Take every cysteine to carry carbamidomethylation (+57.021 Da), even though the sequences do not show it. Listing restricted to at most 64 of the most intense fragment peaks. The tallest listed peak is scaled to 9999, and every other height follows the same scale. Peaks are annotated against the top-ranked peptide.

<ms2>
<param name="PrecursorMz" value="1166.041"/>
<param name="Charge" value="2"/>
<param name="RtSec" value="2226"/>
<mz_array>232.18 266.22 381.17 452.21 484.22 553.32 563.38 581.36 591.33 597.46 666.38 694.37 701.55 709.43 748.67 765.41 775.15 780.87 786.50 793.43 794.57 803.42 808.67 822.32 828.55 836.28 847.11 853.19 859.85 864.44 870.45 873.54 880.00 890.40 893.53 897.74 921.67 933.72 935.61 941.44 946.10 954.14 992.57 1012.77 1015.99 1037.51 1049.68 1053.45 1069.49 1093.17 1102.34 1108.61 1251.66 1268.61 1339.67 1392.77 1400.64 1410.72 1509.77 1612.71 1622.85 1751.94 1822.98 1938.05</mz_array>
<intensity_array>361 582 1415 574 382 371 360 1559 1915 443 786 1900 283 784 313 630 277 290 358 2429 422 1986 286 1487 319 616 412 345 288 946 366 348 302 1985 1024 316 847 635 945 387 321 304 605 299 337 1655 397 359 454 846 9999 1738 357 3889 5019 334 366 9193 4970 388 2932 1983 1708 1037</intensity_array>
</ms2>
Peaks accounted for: y2 +GR 232.18, y5 +MVE 591.33, y7 +PD 803.42, y8 +S 890.40, y9 +F 1037.51, y10 +A 1108.61, y11 +C 1268.61, y12 +A 1339.67, y13 +A 1410.72, y14 +V 1509.77, y15 +L 1622.85, y16 +E 1751.94, y17 +A 1822.98, y18 +D 1938.05, y21++ +PPA 1102.34, b8 709.43, b9 +L 822.32, b10 +V 921.67, b11 +A 992.57, y7-NH3 786.50, y8-NH3 873.54, y11-NH3 1251.66, y13-H2O 1392.77, y21-H2O++ 1093.17, b7-NH3 563.38, a10 893.53
Possible sequences:
#1 GAPPADAELVAACAFSPDMVEGR, probability 0.99
Calculated mass: 2330.0671 Da | Share of listed intensity explained: 72% | Bonds covered: 15 of 22 | Neutral mass: 2330.067 Da | Residues whose order the peaks leave open: G1-A2, P3-A5, P17-D18, M19-E21, G22-R23

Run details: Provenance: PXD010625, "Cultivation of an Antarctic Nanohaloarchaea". Conditions of this sample: run type: fraction series; organism: Candidatus Nanohaloarchaeum antarcticus with Halorubrum lacusprofundi (enrichment co-culture); material: cells (whole cell protein extract); extract: SDS-PAGE gel slice, in-gel trypsin digest; fraction: gel slice 175-315 kDa. Proteins were proteolysed with trypsin. MS instrument: Orbitrap Fusion Lumos. Fragment m/z values are accurate only to about 0.5.